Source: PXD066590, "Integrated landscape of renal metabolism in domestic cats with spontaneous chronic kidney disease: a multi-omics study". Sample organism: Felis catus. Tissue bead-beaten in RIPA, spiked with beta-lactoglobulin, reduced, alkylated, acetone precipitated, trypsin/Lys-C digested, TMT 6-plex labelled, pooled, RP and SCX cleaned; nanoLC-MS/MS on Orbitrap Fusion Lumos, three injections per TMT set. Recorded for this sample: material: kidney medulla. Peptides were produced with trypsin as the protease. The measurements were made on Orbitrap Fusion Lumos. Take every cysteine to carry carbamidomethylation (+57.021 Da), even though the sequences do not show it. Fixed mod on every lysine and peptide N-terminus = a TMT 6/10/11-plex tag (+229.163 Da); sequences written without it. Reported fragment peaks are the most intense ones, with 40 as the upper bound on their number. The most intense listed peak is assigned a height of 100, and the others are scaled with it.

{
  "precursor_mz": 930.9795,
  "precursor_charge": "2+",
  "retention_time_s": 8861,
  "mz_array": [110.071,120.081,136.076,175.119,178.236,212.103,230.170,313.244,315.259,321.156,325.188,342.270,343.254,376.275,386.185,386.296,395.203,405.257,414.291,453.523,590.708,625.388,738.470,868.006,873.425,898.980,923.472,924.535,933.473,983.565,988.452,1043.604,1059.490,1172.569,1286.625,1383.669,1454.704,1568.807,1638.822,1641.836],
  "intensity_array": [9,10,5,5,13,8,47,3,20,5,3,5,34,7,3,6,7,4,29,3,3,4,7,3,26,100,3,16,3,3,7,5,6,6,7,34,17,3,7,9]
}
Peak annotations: immonium F = 120.081; immonium Y = 136.076; y(1)+ = 175.119; tag ion = 230.170; a(1)+ = 315.259; y(2)-NH3+ = 321.156; int PNL = 325.188; b(1)+ = 343.254; a(2)+ = 386.296; b(2)+ = 414.291; b(4)+ = 625.388; b(5)+ = 738.470; y(7)-CH4SO+ = 873.425; precursor-CH4SO++ = 898.980; b(7)+ = 924.535; y(8)-CH4SO+ = 988.452; y(9)-CH4SO+ = 1059.490; y(10)-CH4SO+ = 1172.569; y(11)-CH4SO+ = 1286.625; y(12)-CH4SO+ = 1383.669; y(13)-CH4SO+ = 1454.704
Best match: IAPNLADFAFSM(ox)YR (prob. 90%)
Modifications: oxidation on M12; Chemical formula: C83[13C]4H130N19[15N]O23S; Monoisotopic mass: 1859.9443 Da; Backbone bonds with an ion: 6 of 13; Protein match: Serpin domain-containing protein (SERPINA4, A0ABI7Y024); Position in protein: 117-130; Organism: Felis catus; Neutral mass: 1859.944 Da; Stretches of unproven order: P3-N4, A6-D7, F8-Y13